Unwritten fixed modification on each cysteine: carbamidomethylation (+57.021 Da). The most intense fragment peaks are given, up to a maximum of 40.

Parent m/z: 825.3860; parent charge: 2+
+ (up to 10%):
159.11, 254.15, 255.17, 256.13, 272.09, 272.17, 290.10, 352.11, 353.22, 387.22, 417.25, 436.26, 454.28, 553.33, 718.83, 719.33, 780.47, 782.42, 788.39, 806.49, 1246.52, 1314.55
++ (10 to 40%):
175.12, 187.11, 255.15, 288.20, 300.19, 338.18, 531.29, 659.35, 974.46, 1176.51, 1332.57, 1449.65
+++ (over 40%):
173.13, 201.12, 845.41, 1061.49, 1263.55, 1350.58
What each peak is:
159.11	int. VS-CO
173.13	a2
175.12	y1
187.11	int. VS
201.12	b2
272.09	int. SSD-H2O
288.20	y2
290.10	int. SSD
300.19	b3
387.22	b4
417.25	y3
531.29	y4
659.35	y5
788.39	y6
845.41	y7
974.46	y8
1061.49	y9
1176.51	y10
1246.52	y11-NH3
1263.55	y11
1332.57	y12-H2O
1350.58	y12
1449.65	y13
Peptide matches: {"SLVSSDSEGEQNELR": "99%"}
Formula: C65H108N20O30
Calculated monoisotopic mass: 1648.7540 Da
Matched intensity: 83%
Backbone bonds with an ion: 13 of 14

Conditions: Taxonomy: Homo sapiens. Conditions of this sample: clinical group: histologically normal; time: adult; material: monocytes; extract: basic reversed-phase peptide fractionation; method: basic reversed-phase fractionation, LTQ Orbitrap Elite; fraction: 10. Spectra were acquired by HCD fragmentation.